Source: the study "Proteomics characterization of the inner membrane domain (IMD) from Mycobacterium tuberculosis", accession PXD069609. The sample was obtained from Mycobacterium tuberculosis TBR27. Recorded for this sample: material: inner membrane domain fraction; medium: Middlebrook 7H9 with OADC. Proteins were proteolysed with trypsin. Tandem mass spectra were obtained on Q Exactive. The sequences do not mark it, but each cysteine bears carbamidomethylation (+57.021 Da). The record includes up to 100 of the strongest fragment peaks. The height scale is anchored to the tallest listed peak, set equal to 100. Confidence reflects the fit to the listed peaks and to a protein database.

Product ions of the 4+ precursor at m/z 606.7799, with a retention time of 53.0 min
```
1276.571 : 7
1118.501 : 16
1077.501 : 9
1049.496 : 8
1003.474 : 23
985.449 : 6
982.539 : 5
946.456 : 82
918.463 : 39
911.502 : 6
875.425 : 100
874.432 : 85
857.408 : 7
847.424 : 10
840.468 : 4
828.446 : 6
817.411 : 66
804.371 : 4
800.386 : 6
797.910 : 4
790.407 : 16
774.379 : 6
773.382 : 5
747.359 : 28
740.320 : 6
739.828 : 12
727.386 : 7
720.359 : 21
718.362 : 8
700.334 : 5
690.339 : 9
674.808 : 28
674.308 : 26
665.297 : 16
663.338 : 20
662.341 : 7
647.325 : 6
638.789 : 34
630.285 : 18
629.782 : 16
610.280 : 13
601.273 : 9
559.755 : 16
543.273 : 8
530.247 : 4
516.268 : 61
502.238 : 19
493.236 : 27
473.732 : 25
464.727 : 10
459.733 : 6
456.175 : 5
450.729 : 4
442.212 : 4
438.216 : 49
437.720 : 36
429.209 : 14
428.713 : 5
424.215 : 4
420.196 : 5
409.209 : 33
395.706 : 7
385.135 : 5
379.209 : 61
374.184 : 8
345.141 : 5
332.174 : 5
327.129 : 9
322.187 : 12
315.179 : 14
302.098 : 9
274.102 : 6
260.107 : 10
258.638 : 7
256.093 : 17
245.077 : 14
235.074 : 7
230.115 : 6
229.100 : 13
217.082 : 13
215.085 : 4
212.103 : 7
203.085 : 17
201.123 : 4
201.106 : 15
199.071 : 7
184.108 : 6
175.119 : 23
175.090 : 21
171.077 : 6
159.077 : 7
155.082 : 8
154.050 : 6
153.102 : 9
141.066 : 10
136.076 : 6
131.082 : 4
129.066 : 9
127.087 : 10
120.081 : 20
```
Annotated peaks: 120.081 is imm(F); 127.087 is internal GP-CO; 129.066 is internal GA; 131.082 is a2; 141.066 is b2-H2O; 155.082 is internal GP; 159.077 is b2; 175.090 is internal AM-CO; 175.119 is y1; 199.071 is internal TD-H2O; 201.106 is internal PM-CO; 203.085 is internal AM; 212.103 is internal GPG; 217.082 is internal TD; 229.100 is internal PM; 230.115 is internal AGT; 245.077 is internal DE; 256.093 is internal GTD-H2O; 258.638 is y4(2+); 260.107 is internal GAM; 274.102 is internal GTD; 302.098 is internal DEG; 315.179 is b3; 322.187 is y2; 332.174 is y5(2+); 345.141 is internal AGTD; 374.184 is b7(2+); 379.209 is y3; 409.209 is y7(2+); 429.209 is b9-H2O(2+); 437.720 is y8(2+); 438.216 is b9(2+); 464.727 is b10-H2O(2+); 473.732 is b10(2+); 493.236 is y9-H2O(2+); 502.238 is y9(2+); 516.268 is y4; 530.247 is b11-H2O(2+); 543.273 is b5; 559.755 is y10(2+); 601.273 is y11-H2O(2+); 610.280 is y11(2+); 629.782 is y12-H2O(2+); 630.285 is y12-H2O(2+) 13C; 638.789 is y12(2+); 662.341 is a6; 663.338 is y5; 665.297 is y13-H2O(2+); 674.308 is y13(2+); 674.808 is y13(2+) 13C; 690.339 is b6; 720.359 is y6; 739.828 is y14(2+); 740.320 is y14(2+) 13C; 747.359 is b7; 800.386 is b8-H2O; 817.411 is y7; 847.424 is a9; 857.408 is b9-H2O; 874.432 is y8; 875.425 is b9; 918.463 is a10; 946.456 is b10; 1003.474 is y9; 1049.496 is a11; 1077.501 is b11; 1118.501 is y10; 1276.571 is y12
Ranking: {"TGRPMFGAGAMAGTDEGPGFHGFR": 0.99}
Molecular formula: C105H154N32O31S2
Monoisotopic mass: 2423.0899 Da
Precursor mass error: +0.2 ppm
Cleavages seen: 20 of 23
Measured neutral mass: 2423.090 Da
Residues whose order the peaks leave open: T1-G2, P4-M5, A8-G9